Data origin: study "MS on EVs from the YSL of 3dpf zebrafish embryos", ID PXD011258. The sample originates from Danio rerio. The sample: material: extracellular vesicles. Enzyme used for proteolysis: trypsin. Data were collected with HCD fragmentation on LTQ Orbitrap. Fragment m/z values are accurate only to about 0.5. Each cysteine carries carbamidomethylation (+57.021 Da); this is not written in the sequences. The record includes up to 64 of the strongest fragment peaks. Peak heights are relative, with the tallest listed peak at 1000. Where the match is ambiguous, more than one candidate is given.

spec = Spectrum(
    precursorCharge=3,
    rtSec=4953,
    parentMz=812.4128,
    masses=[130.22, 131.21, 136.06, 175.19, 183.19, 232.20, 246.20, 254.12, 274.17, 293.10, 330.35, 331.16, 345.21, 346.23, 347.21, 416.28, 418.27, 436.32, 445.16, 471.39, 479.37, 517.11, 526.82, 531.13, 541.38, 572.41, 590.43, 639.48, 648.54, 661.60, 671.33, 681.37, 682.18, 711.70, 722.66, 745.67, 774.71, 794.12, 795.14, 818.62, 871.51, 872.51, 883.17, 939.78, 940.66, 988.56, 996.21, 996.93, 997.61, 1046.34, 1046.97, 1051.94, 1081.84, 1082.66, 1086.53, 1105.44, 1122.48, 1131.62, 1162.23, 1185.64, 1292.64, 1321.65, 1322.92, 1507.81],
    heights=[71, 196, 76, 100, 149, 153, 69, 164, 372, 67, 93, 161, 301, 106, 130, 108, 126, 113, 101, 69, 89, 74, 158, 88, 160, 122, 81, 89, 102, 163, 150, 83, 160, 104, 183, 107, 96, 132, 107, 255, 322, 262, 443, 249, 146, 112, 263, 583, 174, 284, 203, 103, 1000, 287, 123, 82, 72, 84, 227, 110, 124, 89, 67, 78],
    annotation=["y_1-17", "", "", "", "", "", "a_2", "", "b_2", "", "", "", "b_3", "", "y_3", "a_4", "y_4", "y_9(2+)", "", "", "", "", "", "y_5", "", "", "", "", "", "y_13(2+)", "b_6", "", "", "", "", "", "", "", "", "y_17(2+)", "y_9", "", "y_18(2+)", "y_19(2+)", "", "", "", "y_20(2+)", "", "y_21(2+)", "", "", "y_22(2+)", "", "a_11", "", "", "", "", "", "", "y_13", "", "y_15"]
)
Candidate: ICAVNIEGAGEHVDVPGSVIAAEK - 99%
Modified residues: only the fixed ones
Molecular formula: C104H171N29O36S
Source protein: Titin isoform X1 (ttn.2, A0AC58GHF7)
Residues: 23776-23799
Protein's organism: Danio rerio
Observed mass: 2434.217 Da
Stretches of unproven order: I1-C2, G8-A9, G10-E11, H12-V15, P16-V19, A22-K24